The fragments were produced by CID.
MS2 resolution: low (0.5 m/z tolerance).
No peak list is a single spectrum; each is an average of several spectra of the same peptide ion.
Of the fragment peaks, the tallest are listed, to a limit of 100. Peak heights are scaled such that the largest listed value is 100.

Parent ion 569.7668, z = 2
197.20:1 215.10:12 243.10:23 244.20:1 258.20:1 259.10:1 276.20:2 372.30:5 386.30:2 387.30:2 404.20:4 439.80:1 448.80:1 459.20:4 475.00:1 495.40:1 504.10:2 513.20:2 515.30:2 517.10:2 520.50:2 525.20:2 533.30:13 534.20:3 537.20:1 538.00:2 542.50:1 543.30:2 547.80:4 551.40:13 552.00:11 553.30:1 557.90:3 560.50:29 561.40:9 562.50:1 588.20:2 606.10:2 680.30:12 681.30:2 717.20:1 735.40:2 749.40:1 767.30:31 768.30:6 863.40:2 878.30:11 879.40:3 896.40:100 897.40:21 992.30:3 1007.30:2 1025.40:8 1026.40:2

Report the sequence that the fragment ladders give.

Precursor neutral mass is 1137.519 Da (m/z 569.7668, charge state 2+).

y ions read from the C-terminal end; the starting point is water plus a proton (19.018):
y? 404.20: +385.18 = a gap of unknown composition
y? 533.30: +129.10 = E
y? 680.30: +147.00 = F
y? 767.30: +87.00 = S
y? 896.40: +129.10 = E
y? 1025.40: +129.00 = E
Step from the last y ion to MH+: 113.13 = L/I

b ions read from the N-terminal end; the starting point is a proton (1.007):
b2 243.10: +242.09 = a gap, perhaps E + L/I, or K/Q + N
b3 372.30: +129.20 = E
b4 459.20: +86.90 = S
b6 735.40: +276.20 = a gap, perhaps E + F, or E + M(+15.99), or L/I + Y
b7 863.40: +128.00 = K/Q
b8 992.30: +128.90 = E
What remains between the final b ion and the whole peptide (MH+, less water)? 128.22 = K/Q

This spectrum was matched to IEESFEQEK, which has a computed mass of 1137.519 Da. The steps do not tell L from I or K from Q, so the letters chosen there are not shown by the ladders.

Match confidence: confident
Ions assigned:
215.10  a(2)
243.10  b(2)
372.30  b(3)
386.30  y(3)-H2O
404.20  y(3)
459.20  b(4)
515.30  y(4)-H2O
533.30  y(4)
534.20  y(4) iso1
560.50  prec-H2O 2+
680.30  y(5)
681.30  y(5) iso1
735.40  b(6)
767.30  y(6)
768.30  y(6) iso1
863.40  b(7)
878.30  y(7)-H2O
896.40  y(7)
897.40  y(7) iso1
992.30  b(8)
1025.40  y(8)
1026.40  y(8) iso1